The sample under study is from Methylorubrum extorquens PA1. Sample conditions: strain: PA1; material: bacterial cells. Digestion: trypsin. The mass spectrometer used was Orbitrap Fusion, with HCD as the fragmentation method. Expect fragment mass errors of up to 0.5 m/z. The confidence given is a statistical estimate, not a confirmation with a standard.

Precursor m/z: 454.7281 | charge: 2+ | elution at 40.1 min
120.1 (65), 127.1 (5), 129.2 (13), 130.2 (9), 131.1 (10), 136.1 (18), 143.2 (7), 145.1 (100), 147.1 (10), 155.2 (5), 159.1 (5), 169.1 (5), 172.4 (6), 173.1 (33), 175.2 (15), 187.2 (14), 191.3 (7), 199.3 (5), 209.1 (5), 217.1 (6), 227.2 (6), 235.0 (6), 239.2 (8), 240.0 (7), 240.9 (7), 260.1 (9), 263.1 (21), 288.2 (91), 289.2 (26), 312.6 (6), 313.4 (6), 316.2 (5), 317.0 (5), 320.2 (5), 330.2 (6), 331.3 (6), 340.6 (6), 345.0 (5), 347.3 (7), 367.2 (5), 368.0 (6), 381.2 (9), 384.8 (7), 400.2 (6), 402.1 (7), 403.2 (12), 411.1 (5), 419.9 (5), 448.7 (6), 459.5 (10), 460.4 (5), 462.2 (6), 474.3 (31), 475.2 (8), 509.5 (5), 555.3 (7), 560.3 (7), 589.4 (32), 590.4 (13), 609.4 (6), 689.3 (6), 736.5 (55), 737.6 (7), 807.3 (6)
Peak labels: a2 at 145.1, y2 at 288.2, immonium F at 120.1, y6 at 736.5, b2 at 173.1, y5 at 589.4, y4 at 474.3, y1 at 175.2, y5 13C at 590.4, y3 at 403.2, y4 13C at 475.2, y6 13C at 737.6, b3 at 320.2, b2-H2O at 155.2
Suggested sequence: TAFDADLR, 99%
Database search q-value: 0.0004; Neutral mass: 907.442 Da; Order not fixed by the main ion series: T1-A2